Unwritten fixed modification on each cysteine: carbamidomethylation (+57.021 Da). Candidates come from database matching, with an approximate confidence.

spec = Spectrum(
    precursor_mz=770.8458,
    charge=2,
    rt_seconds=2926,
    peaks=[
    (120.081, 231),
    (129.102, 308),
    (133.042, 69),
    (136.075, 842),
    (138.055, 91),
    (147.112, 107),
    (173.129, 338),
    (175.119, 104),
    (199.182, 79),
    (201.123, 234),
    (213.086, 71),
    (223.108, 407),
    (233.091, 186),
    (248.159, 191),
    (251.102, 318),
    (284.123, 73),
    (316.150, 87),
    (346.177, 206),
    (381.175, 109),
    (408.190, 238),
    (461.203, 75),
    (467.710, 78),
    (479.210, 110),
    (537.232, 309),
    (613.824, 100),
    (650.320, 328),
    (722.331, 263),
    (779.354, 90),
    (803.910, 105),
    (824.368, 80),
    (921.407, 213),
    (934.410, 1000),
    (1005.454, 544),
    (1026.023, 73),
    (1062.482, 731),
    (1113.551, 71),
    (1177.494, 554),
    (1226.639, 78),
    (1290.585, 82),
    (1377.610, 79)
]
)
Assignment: YSLDGPEEIECTK - high, 99%
Modified residues: only the fixed ones
Theoretical neutral mass: 1539.6763 Da
Precursor mass error: +0.5 ppm
Cleavages seen: 11 of 12
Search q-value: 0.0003
From protein: Beta-2-glycoprotein 1 (APOH, P02749)
Protein positions: 238-250
Protein's organism: Homo sapiens
Observed mass: 1539.677 Da
Residues whose order the peaks leave open: P6-E7
Peak assignments:
y1-H2O	129.102
C(cam) immonium	133.042
Y immonium	136.075
y1	147.112
int SL-CO	173.129
int SL	201.123
a2	223.108
b2-H2O	233.091
y2	248.159
b2	251.102
int GPE	284.123
int SLD	316.150
b3-H2O	346.177
y6-H2O^2	381.175
y3	408.190
b4-H2O	461.203
b4	479.210
y4	537.232
y5	650.320
y6	779.354
y8	1005.454
y9	1062.482
y10	1177.494
y11	1290.585
y12	1377.610

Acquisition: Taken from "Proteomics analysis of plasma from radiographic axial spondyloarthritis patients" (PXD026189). Sample from Homo sapiens. Cleaved with trypsin. These spectra were measured on Q Exactive HF.